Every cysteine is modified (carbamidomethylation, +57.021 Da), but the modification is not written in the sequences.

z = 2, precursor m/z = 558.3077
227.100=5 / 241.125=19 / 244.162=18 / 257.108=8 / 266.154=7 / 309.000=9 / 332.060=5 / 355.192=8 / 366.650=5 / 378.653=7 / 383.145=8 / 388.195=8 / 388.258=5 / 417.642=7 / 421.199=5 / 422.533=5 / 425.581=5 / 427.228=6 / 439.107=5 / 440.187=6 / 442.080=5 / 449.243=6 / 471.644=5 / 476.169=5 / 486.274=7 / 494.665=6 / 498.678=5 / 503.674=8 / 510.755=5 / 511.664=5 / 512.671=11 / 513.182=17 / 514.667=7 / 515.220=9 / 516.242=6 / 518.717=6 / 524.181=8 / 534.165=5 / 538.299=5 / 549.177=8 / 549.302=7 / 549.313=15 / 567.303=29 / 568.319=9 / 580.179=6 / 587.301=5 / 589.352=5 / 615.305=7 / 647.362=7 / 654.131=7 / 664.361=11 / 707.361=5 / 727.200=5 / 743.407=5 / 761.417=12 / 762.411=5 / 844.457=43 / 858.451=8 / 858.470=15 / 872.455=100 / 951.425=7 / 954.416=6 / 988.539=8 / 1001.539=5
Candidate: TRPPPPPEPK
Probability: 0.99
PTMs: none
Formula: C51H82N14O14
Theoretical neutral mass: 1114.6135 Da
Precursor error: -11.3 ppm
Share of listed intensity explained: 47%
Termini: one end was not made by the enzyme
Order not shown by the fragments: T1-R2, P9-K10
Peaks accounted for: 244.162 y2 +PK, 567.303 y5 +PPE, 664.361 y6 +P, 761.417 y7 +P, 858.470 y8 +P, 549.313 b5, 743.407 b7 +PP, 872.455 b8 +E, 355.192 y3-18, 549.302 y5-18, 241.125 b2-17, 266.154 b5-18(2+), 844.457 a8, 615.305 int PPPPPE

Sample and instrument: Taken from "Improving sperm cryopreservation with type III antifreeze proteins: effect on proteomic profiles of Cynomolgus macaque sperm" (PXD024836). Experimental condition: organism: Macaca fascicularis; material: sperm. Proteins were proteolysed with trypsin. Recorded on timsTOF Pro.